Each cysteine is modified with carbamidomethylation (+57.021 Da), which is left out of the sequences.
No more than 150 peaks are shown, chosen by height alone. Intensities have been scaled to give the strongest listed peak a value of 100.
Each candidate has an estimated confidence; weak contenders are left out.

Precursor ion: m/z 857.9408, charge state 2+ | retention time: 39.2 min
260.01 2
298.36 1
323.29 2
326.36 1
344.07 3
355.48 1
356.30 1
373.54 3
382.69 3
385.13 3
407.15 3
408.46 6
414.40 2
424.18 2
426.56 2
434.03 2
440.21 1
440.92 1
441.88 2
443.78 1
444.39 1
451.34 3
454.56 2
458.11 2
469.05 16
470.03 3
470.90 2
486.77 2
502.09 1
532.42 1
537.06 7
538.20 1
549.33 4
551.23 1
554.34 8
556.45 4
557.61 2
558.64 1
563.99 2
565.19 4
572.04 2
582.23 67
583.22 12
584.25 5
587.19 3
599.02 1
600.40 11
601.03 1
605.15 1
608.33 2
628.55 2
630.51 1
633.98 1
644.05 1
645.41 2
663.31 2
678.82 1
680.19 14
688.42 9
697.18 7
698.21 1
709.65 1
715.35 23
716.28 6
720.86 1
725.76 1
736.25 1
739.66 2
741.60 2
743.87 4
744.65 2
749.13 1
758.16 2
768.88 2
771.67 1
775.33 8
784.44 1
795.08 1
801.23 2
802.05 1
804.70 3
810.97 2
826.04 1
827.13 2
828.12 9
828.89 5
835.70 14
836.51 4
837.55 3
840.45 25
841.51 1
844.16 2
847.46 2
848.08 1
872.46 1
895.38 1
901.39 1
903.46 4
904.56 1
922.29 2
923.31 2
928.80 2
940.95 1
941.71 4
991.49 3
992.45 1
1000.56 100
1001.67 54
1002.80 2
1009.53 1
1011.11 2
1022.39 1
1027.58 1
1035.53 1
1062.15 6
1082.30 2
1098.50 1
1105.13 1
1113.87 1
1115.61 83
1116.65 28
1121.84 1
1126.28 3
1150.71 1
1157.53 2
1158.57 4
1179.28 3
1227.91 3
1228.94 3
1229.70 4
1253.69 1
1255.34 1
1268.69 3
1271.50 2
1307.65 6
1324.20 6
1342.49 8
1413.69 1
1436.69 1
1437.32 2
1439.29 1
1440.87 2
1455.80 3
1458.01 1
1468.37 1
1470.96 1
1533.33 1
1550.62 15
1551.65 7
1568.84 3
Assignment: EQDNIDPGASMLALIK - 99%
Chemical formula: C73H123N19O26S | Calculated monoisotopic mass: 1713.8607 Da | Precursor error: +3.7 ppm | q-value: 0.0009 | Protein: Dynamin, putative (Tb03.48K5.360, Q582Q9) | Position in protein: 316-331 | Taxon: Trypanosoma brucei | Measured neutral mass: 1713.867 Da | Order taken from the database: E1-I5, G8-A9, I15-K16
Peaks accounted for:
m/z 1000.56: y(10)
m/z 1115.61: y(11)
m/z 582.23: b(5)-18
m/z 1001.67: y(10) 13C
m/z 1116.65: y(11) 13C
m/z 715.35: b(6)
m/z 469.05: b(4)-18
m/z 1550.62: b(15)-18
m/z 600.40: b(5)
m/z 688.42: y(6)
m/z 775.33: y(7)
m/z 1342.49: b(13)
m/z 697.18: b(6)-18
m/z 716.28: b(6) 13C
m/z 903.46: y(9)
m/z 1158.57: b(11)
m/z 1455.80: b(14)
m/z 260.01: y(2)
m/z 1271.50: b(12)
m/z 922.29: b(9)-18
m/z 904.56: y(9) 13C

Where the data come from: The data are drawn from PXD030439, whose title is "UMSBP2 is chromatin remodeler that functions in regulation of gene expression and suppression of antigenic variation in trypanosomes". Biological source: Trypanosoma brucei. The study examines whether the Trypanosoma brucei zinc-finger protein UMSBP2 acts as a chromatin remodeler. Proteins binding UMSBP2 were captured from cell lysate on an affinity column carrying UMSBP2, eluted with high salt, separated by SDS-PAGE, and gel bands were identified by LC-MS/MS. Experimental condition: material: cell lysate; treatment: affinity pull-down with TbUMSBP2 bait; extract: high-salt eluate, SDS-PAGE gel band, tryptic digest. Protease for the digest: trypsin. Data were collected with CID fragmentation on LTQ Orbitrap. Low-resolution MS/MS; allow 0.5 m/z on fragment masses.